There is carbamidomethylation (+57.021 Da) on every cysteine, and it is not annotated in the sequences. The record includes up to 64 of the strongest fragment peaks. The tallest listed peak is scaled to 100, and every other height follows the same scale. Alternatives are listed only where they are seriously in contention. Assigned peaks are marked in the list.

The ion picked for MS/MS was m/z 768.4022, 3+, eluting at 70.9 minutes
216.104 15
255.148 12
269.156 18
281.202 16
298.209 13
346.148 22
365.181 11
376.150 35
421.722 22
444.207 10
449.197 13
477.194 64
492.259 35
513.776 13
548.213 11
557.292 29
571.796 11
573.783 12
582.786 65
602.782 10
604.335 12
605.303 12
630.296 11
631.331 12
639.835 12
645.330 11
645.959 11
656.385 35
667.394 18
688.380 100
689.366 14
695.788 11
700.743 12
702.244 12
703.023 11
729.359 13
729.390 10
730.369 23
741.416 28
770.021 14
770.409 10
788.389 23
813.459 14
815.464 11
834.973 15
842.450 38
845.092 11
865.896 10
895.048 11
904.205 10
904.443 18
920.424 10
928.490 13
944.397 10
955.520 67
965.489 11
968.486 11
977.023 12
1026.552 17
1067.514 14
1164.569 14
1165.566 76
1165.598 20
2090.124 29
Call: none found
Observed mass: 2302.185 Da

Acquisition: Conditions of this sample: extract: PBS wash with protease inhibitors. Enzyme: trypsin. The mass spectrometer was timsTOF Pro.